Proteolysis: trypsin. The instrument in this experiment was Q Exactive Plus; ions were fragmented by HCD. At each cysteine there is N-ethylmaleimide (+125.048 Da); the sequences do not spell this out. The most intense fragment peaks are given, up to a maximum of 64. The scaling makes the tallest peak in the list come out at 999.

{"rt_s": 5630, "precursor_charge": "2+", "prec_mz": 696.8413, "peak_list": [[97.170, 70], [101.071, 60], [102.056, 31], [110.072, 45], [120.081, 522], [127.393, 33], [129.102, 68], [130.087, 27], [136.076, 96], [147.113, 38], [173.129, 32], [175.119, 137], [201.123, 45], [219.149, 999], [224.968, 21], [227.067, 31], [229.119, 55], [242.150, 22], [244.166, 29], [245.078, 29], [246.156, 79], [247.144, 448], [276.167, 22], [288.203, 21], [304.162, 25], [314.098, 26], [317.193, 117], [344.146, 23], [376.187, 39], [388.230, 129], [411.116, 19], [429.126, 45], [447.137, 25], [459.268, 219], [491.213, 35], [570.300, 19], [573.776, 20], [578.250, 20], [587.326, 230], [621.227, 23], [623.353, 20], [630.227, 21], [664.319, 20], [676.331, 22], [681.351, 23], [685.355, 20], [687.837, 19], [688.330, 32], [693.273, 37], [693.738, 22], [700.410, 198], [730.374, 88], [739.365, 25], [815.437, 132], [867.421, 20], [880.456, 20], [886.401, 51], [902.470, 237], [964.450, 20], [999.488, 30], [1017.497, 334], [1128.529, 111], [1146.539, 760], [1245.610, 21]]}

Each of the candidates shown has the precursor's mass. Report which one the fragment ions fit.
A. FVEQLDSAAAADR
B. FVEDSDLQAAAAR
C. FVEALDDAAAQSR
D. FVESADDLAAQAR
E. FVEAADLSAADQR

Best fit: B

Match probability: 99%
Ion assignments: 101.071 [Q immonium]; 102.056 [E immonium]; 120.081 [F immonium]; 175.119 [y1]; 201.123 [internal VE-28]; 219.149 [a2]; 227.067 [internal ED-18]; 229.119 [internal VE]; 242.150 [internal LQ]; 245.078 [internal ED]; 246.156 [y2]; 247.144 [b2]; 317.193 [y3]; 344.146 [internal VED]; 376.187 [b3]; 388.230 [y4]; 447.137 [internal EDSD]; 459.268 [y5]; 491.213 [b4]; 570.300 [y6-17]; 573.776 [y11^2]; 578.250 [b5]; 587.326 [y6]; 687.837 [precursor-18^2]; 688.330 [precursor-17^2]; 693.273 [b6]; 700.410 [y7]; 815.437 [y8]; 902.470 [y9]; 999.488 [y10-18]; 1017.497 [y10]; 1128.529 [y11-18]; 1146.539 [y11]; 1245.610 [y12]